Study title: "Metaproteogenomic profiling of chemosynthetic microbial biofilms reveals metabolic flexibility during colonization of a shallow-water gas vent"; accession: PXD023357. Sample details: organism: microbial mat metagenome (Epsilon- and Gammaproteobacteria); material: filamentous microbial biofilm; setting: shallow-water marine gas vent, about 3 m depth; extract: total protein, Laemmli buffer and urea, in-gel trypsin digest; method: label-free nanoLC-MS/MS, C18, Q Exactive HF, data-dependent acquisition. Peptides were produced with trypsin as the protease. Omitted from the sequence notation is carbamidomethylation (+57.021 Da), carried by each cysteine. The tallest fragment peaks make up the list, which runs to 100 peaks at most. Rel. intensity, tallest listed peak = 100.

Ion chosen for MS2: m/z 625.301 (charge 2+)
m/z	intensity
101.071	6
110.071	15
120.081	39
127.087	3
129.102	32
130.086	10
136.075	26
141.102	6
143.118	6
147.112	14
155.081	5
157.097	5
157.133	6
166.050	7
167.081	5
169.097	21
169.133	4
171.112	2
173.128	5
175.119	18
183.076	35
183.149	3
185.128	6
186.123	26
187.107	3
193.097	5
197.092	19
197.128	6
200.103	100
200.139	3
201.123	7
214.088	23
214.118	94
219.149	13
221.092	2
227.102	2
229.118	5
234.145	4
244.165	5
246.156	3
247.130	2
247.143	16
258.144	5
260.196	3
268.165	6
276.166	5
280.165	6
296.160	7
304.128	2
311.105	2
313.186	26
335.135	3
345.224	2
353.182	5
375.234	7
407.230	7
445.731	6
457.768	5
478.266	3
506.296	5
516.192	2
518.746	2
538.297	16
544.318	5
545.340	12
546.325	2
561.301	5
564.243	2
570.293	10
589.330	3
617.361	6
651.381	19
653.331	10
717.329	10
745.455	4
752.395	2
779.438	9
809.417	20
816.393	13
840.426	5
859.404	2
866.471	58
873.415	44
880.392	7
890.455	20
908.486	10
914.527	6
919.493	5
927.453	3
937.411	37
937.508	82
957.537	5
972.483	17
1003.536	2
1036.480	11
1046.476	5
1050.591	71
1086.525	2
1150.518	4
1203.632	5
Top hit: VNVGYM(ox)YM(ox)LK (50%); or VNVGYM(ox)YM(ox)IK (50%)
I/L variants: identical fragment masses.
Precursor neutral mass: 1248.587 Da
Peak identities for the first candidate:
129.102  y1-H2O+
130.086  y1-NH3+
136.075  Y immonium
147.112  y1+
186.123  a2+
197.092  b2-NH3+
214.118  b2+
260.196  y2+
296.160  b3-NH3+
313.186  b3+
353.182  b4-NH3+
407.230  y3+
506.296  y4-CH4SO+
518.746  y8++
570.293  y4+
653.331  y5-CH4SO+
717.329  y5+
816.393  y6-CH4SO+
873.415  y7-CH4SO+
880.392  y6+
937.411  y7+
972.483  y8-CH4SO+
1036.480  y8+
1086.525  y9-CH4SO+
1150.518  y9+